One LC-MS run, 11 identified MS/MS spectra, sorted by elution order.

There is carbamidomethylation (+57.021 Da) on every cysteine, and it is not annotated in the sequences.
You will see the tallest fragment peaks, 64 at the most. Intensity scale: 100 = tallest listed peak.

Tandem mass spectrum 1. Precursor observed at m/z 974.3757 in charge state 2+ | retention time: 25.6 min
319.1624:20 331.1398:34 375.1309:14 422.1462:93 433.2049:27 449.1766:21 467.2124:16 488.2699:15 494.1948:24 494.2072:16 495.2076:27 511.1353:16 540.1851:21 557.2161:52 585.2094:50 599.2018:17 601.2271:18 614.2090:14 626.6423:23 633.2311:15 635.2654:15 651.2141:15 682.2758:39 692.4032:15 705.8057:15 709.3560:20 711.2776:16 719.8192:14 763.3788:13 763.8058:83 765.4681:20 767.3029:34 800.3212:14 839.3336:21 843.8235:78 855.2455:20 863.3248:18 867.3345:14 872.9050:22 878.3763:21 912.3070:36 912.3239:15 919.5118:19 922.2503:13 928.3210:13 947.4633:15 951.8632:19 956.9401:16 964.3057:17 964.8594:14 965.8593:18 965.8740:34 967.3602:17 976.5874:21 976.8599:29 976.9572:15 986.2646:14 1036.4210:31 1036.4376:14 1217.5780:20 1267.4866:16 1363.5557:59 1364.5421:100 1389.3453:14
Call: FNCYPDDPTASEESCR
Probability: 90%
Precursor mass error: -2.2 ppm
Share of listed intensity explained: 33%
Protein: Probable maltase-glucoamylase 2 (MGAM2, Q2M2H8)
Location: 914-929
Precursor neutral mass: 1946.737 Da
Fragment annotation:
b3: 422.15
a4: 557.22
b4: 585.21
b5: 682.28
y13(2+): 763.81
y6: 767.30
y14(2+): 843.82
b7: 912.32
p-NH3(2+): 965.86
y9: 1036.44
y12: 1363.56

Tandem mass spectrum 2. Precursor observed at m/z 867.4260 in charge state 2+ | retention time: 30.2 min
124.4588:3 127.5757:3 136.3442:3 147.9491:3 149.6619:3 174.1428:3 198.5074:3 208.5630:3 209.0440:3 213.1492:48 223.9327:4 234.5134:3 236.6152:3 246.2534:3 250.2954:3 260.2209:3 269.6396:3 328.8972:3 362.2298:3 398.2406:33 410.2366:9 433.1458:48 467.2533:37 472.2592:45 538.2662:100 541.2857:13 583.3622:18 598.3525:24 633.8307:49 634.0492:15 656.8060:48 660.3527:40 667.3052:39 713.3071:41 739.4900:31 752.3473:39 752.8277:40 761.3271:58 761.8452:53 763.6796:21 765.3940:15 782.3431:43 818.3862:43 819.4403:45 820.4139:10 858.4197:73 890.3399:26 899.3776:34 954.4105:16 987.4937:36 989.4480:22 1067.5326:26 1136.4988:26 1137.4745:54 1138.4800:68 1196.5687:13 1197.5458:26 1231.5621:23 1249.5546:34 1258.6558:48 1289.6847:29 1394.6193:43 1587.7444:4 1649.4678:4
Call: VLQGSITHCAEPYMK
Probability: 90%
Precursor mass error: +5.6 ppm
Share of listed intensity explained: 33%
Protein: Dedicator of cytokinesis protein 9 (DOCK9, Q9BZ29)
Location: 482-496
Precursor neutral mass: 1732.837 Da
Fragment annotation:
b4: 398.24
b5-H2O: 467.25
y4: 538.27
b6: 598.35
y5: 667.31
y13-H2O(2+): 752.35
y13-NH3(2+): 752.83
b8-NH3: 819.44
p-H2O(2+): 858.42
b10: 1067.53
y9: 1136.50
b11: 1196.57
y10-H2O: 1231.56
y10: 1249.55
b14: 1587.74

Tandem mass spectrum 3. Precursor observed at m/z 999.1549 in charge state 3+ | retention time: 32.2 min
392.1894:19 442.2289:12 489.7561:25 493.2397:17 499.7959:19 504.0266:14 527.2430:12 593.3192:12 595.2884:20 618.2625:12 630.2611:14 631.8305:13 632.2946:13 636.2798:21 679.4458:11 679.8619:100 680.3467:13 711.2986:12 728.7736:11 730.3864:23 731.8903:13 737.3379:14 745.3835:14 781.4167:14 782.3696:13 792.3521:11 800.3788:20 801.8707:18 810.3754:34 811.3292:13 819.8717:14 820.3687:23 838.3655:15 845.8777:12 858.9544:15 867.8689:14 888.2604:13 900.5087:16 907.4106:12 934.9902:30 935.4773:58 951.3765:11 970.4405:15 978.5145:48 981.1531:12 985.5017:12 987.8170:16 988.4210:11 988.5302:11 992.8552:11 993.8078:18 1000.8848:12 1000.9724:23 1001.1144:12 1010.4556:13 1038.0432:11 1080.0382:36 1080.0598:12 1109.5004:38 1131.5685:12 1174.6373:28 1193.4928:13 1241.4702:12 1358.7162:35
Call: TSTTSASTTSTTPGPGTTPSPVPTTSTASVSK
Probability: 90%
Precursor mass error: -2.9 ppm
Share of listed intensity explained: 36%
Protein: Mucin-5AC (MUC5AC, P98088)
Location: 3170-3201
Precursor neutral mass: 2994.443 Da
Fragment annotation:
y10(2+): 489.76
b7-H2O: 618.26
b7: 636.28
y14(2+): 679.86
y15(2+): 730.39
b8: 737.34
b9-H2O: 820.37
b9: 838.37
b10-H2O: 907.41
y20(2+): 934.99
y10: 978.51
y21(2+): 985.50
b12-H2O: 1109.50
y12: 1174.64
y14: 1358.72

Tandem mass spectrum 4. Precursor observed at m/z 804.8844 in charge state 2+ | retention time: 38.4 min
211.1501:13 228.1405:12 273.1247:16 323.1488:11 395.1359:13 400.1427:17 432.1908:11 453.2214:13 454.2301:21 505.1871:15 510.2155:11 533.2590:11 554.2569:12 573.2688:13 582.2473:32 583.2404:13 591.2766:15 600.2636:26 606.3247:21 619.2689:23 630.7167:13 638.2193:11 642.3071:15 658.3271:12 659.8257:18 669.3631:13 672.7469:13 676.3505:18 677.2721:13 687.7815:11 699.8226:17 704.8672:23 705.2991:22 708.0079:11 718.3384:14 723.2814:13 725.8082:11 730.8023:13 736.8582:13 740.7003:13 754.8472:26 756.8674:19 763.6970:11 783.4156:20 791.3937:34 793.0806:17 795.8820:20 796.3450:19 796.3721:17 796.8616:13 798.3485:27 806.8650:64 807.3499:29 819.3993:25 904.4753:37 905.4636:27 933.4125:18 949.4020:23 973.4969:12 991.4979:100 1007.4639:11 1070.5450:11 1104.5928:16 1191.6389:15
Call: GSGDTSISIDTEASIR
Probability: 90%
Precursor mass error: -6.0 ppm
Share of listed intensity explained: 30%
Protein: Leucine-rich repeat flightless-interacting protein 1 (LRRFIP1, Q32MZ4)
Location: 119-134
Precursor neutral mass: 1607.754 Da
Fragment annotation:
b5-H2O: 400.14
b6: 505.19
b7-H2O: 600.26
y6: 676.35
b8: 705.30
y7: 791.39
p-H2O(2+): 795.88
p-NH3(2+): 796.37
y8: 904.48
b10: 933.41
y9-H2O: 973.50
y9: 991.50
y10: 1104.59
y11: 1191.64

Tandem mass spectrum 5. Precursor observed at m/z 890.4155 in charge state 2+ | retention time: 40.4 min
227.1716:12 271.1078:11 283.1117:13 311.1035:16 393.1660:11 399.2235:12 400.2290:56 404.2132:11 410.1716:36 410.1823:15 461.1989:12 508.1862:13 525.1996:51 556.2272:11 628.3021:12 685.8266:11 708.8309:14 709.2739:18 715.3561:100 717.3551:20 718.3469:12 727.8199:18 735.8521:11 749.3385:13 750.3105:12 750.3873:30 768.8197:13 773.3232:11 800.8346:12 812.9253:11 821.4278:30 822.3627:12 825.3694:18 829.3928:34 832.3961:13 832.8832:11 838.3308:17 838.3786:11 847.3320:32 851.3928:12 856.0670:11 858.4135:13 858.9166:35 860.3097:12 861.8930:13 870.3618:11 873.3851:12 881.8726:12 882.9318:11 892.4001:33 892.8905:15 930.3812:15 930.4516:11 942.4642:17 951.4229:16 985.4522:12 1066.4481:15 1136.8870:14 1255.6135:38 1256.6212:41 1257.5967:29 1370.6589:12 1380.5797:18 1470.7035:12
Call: M[Oxidation]YVDPSEINPSMPQR
Probability: 90%
Precursor mass error: +11.1 ppm
Share of listed intensity explained: 43%
Protein: 1-phosphatidylinositol 4,5-bisphosphate phosphodiesterase gamma-2 (PLCG2, P16885)
Location: 758-772
Precursor neutral mass: 1778.816 Da
Fragment annotation:
a2: 283.11
b2: 311.10
y3: 400.23
b3: 410.17
b4-CH4SO: 461.20
b4: 525.20
y11(2+): 628.30
y12(2+): 685.83
b6: 709.27
y6: 715.36
y7: 829.39
b7: 838.33
y8: 942.46
b8: 951.42
y11: 1255.61
y11 M+1: 1256.62
y12: 1370.66
b12: 1380.58

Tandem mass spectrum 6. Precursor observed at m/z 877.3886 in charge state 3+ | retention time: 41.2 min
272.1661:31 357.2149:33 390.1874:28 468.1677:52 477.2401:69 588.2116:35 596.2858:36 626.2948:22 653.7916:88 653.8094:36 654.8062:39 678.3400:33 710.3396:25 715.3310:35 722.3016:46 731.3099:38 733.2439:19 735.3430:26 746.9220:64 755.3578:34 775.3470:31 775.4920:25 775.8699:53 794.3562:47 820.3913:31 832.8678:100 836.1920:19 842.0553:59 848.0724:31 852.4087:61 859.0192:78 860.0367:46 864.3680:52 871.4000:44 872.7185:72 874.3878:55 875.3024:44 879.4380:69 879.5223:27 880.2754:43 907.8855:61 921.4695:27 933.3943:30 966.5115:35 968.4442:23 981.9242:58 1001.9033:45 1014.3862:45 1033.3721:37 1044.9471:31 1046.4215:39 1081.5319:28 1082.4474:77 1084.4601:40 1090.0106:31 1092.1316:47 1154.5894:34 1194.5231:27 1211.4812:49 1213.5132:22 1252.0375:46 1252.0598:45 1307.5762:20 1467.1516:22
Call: KDIANYNKEDDIEDTMEESGWK
Probability: 90%
Precursor mass error: -1.9 ppm
Share of listed intensity explained: 20%
Protein: Transmembrane 9 superfamily member 4 (TM9SF4, Q92544)
Location: 307-328
Precursor neutral mass: 2629.144 Da
Fragment annotation:
b3: 357.21
y4: 477.24
b10(2+): 596.29
b11(2+): 653.79
b12(2+): 710.34
y6: 735.34
p-H2O(3+): 871.40
b15-NH3(2+): 874.39
y17(2+): 1044.95
y9: 1082.45
y10: 1211.48

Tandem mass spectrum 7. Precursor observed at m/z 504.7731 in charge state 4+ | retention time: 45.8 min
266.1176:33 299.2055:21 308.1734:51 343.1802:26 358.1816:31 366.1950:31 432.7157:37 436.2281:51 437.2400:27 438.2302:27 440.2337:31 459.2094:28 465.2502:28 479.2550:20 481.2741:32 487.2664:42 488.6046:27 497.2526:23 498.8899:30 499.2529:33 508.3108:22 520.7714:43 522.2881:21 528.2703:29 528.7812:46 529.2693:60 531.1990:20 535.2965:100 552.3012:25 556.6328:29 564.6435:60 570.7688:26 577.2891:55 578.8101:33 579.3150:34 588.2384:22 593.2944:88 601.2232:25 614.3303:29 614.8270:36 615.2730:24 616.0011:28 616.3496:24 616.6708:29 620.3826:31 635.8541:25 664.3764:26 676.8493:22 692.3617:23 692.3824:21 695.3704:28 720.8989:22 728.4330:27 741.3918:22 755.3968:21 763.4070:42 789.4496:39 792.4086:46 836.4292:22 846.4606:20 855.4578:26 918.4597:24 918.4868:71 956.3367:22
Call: AVHQVLDVVHEVLHHQR
Probability: 99%
Precursor mass error: -8.9 ppm
Share of listed intensity explained: 30%
Protein: Kalirin (KALRN, O60229)
Location: 503-519
Precursor neutral mass: 2015.063 Da
Fragment annotation:
b3: 308.17
b4: 436.23
y3: 440.23
b9(2+): 481.27
y8(2+): 528.27
b5: 535.30
y4: 577.29
b11(2+): 614.33
b11(2+) M+1: 614.83
y15(3+): 616.00
y12(2+): 741.39
b7: 763.41
y6: 789.45
y14-NH3(2+): 846.46
y7: 918.49

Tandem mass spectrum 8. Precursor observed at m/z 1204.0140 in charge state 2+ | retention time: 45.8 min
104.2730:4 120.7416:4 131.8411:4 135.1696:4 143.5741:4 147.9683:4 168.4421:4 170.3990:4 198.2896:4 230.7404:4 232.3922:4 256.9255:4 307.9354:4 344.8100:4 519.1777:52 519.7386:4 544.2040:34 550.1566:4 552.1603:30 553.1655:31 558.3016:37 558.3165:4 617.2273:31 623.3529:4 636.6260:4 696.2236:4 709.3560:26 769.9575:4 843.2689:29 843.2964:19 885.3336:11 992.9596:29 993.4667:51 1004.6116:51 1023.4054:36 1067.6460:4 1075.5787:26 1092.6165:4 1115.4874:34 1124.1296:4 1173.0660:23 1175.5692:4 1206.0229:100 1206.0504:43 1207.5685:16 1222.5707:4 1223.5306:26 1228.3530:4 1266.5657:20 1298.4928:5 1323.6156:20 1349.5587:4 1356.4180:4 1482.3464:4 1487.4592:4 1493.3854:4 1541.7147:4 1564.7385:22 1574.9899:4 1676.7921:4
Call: LEHLESQELDEQIYQEDEC
Probability: 90%
Precursor mass error: -1.4 ppm
Share of listed intensity explained: 22%
Protein: Transcription factor ETV6 (ETV6, P41212)
Location: 434-452
Precursor neutral mass: 2406.013 Da
Fragment annotation:
y4: 552.16
b6: 709.36
y6: 843.27
b16(2+): 992.96
b16(2+) M+1: 993.47
b11: 1323.62
b13: 1564.74

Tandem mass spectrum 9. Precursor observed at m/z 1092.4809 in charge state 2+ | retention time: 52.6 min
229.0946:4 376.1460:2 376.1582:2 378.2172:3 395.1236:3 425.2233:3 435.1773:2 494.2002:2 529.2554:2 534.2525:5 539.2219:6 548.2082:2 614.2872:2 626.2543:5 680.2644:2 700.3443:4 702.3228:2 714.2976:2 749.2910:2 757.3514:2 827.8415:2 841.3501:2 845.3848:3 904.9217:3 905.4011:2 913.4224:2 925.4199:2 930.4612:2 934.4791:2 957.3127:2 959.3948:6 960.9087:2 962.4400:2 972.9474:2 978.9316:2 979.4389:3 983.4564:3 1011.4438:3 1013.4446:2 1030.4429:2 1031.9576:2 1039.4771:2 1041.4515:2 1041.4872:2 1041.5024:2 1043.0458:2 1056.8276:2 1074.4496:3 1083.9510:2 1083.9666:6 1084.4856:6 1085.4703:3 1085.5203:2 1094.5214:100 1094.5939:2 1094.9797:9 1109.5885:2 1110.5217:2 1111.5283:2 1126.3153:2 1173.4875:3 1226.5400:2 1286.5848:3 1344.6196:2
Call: NNFYSSQGIVDDSGSTSFMK
Probability: 99%
Precursor mass error: -0.2 ppm
Share of listed intensity explained: 23%
Protein: Transmembrane protease serine 2 (TMPRSS2, O15393)
Location: 192-211
Precursor neutral mass: 2182.947 Da
Fragment annotation:
b2: 229.09
b3: 376.16
y3: 425.22
b4: 539.22
b5: 626.25
y6: 700.34
y7: 757.35
b7: 841.35
y17(2+): 904.92
y9: 959.39
a9: 983.46
b9: 1011.44
y10: 1074.45
p-NH3(2+): 1083.97
b10: 1110.52
b10 M+1: 1111.53
y11: 1173.49
y12: 1286.58

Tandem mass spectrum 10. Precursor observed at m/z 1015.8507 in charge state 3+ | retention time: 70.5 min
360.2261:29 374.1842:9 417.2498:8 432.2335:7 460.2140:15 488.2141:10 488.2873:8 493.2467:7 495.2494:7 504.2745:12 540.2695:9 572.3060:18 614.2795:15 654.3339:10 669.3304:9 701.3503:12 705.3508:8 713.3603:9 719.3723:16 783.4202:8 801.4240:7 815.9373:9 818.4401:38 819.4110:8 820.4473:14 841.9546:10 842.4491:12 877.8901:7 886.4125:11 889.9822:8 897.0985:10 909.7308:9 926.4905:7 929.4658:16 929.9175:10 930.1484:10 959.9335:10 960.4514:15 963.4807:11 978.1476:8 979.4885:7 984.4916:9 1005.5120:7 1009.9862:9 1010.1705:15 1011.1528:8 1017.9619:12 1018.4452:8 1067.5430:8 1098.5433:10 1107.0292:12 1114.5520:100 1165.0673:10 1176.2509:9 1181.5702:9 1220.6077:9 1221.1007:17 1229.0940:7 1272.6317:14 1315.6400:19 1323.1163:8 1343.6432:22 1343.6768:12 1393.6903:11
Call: IFVGSSQVPIVFENTDLHSYVVMNHGR
Probability: 90%
Precursor mass error: +4.1 ppm
Share of listed intensity explained: 43%
Protein: Nidogen-1 (NID1, P14543)
Location: 442-468
Precursor neutral mass: 3044.530 Da
Fragment annotation:
b3: 360.23
b4: 417.25
int YVVM: 493.25
b5: 504.27
y5: 614.28
b7-H2O: 701.35
y12-H2O(2+): 705.35
y6: 713.36
b7: 719.37
b8-NH3: 801.42
b8: 818.44
y15-NH3(2+): 877.89
y15(2+): 886.41
y16(2+): 959.93
y26(3+): 978.15
p-NH3(3+): 1010.17
y19(2+): 1114.55
y10-H2O: 1181.57
y24(2+): 1343.64

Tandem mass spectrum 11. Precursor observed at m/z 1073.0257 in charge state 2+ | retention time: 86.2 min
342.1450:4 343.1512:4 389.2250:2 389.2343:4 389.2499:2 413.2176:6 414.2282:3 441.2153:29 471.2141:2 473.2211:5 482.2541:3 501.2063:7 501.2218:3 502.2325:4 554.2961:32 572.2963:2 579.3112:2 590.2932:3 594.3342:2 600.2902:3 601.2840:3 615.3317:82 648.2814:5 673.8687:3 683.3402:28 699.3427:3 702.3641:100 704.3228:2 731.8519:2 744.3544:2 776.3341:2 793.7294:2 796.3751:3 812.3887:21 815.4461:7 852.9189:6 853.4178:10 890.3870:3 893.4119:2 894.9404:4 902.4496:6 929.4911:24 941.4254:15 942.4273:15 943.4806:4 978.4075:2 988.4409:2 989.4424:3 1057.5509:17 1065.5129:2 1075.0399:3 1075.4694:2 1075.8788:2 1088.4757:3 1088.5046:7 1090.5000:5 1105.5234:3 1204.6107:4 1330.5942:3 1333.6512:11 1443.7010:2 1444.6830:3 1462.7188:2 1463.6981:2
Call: [Gln->pyro-Glu]-QMVVLEEEFQNISPEELK
Probability: 99%
Precursor mass error: +1.0 ppm
Share of listed intensity explained: 80%
Protein: Glia maturation factor gamma (GMFG, O60234)
Location: 41-58
Precursor neutral mass: 2144.037 Da
Fragment annotation:
b3: 342.15
y3: 389.23
a4: 413.22
b4: 441.22
b5: 554.30
y5: 615.33
b6: 683.34
y6: 702.36
y12(2+): 731.85
y13(2+): 796.38
b7: 812.39
y7: 815.45
y14(2+): 852.92
y14(2+) M+1: 853.42
y15(2+): 902.45
y8: 929.49
b8: 941.43
b8 M+1: 942.43
y16-NH3(2+): 943.48
y9: 1057.55
b9: 1088.50
y10: 1204.61
b11: 1330.59
y11: 1333.65
y12-H2O: 1444.68
y12: 1462.72

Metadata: Species sampled: Homo sapiens. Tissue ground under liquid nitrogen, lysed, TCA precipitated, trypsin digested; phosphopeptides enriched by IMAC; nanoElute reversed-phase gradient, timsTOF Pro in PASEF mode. Conditions of this sample: material: esophagogastric junction tissue. The digestion used trypsin.